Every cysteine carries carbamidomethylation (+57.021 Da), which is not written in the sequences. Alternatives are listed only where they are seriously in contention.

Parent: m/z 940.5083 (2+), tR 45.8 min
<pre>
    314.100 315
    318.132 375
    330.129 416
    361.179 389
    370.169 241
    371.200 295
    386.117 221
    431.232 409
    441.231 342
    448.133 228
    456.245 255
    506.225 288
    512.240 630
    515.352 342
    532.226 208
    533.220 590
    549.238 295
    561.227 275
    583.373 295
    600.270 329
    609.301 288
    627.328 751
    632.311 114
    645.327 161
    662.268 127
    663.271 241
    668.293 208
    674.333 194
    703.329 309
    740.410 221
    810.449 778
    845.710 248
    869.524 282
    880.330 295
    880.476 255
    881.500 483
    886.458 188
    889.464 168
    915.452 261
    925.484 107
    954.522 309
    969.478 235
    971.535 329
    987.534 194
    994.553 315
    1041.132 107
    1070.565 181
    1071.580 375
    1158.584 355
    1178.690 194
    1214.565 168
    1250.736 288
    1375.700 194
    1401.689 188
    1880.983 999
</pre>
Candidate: TTDDVVAALLAALPAPARD
Conf.: fairly confident
Modifications: none
Theoretical neutral mass: 1879.0051 Da
Precursor mass error: -1.6 ppm
Source protein: AAA-family ATPase (CCNA_02917, A0A0H3CBU4)
Residues whose order the peaks leave open: T1-D3, D4-V5, V6-A7, A8-L9, A12-P16, A17-D19
Fragment annotation:
- 361.179: y3
- 810.449: y8
- 881.500: y9
- 994.553: y10
- 1178.690: y12
- 318.132: b3
- 532.226: b5
- 886.458: b9
- 1070.565: b11
- 512.240: y5-NH3
- 609.301: y6-NH3
- 330.129: internal DDV

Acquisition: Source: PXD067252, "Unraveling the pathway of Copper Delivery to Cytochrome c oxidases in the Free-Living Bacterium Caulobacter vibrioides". Material from Caulobacter vibrioides NA1000 was analysed. Conditions of this sample: strain: NA1000; material: whole cells. Proteolytic enzyme: trypsin. Measurements were performed with timsTOF Pro as the instrument.